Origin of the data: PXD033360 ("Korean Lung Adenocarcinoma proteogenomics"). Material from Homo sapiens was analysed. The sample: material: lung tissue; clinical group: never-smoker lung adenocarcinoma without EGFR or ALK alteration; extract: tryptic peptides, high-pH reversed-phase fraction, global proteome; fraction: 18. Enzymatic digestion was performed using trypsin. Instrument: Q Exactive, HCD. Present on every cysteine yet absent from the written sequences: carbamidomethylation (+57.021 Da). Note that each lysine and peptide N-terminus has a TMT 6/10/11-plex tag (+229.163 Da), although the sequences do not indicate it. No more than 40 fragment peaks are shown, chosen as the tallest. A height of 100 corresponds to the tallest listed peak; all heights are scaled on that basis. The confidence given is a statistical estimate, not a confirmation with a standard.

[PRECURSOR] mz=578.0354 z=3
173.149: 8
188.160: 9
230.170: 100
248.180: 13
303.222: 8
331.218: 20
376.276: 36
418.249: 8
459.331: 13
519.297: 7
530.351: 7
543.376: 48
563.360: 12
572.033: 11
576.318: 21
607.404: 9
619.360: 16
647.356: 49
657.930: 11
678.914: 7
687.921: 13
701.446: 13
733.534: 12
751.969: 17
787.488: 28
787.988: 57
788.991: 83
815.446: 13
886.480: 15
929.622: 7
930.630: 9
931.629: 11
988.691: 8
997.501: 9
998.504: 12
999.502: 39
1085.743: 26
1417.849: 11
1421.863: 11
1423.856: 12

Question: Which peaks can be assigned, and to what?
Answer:
| m/z | ion |
|---|---|
| 230.170 | intact tag |
| 303.222 | a_1+ |
| 331.218 | b_1+ |
| 376.276 | y_1+ |
| 418.249 | b_2+ |
| 459.331 | y_4++ |
| 519.297 | b_3+ |
| 543.376 | y_6++ |
| 572.033 | precursor-H2O+++ |
| 576.318 | b_4+ |
| 607.404 | y_8++ |
| 619.360 | a_5+ |
| 647.356 | b_5+ |
| 657.930 | y_9++ |
| 678.914 | b_10++ |
| 701.446 | y_10++ |
| 733.534 | y_2+ |
| 815.446 | b_7+ |
| 886.480 | b_8+ |
| 988.691 | y_5+ |
| 1085.743 | y_6+ |

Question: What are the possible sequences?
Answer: TSTGAPAAIKK
Probability: 0.99

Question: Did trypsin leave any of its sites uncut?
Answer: The missed-cleavage count is 1, with no cut after K10.

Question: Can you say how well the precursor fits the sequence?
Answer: The expected m/z is 578.0360, making the error -1.1 ppm.

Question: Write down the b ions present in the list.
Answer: b1, b2, b3, b4, b5, b7, b8 and b10.

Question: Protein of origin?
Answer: Macrophage-capping protein (CAPG, P40121), residues 128 to 138.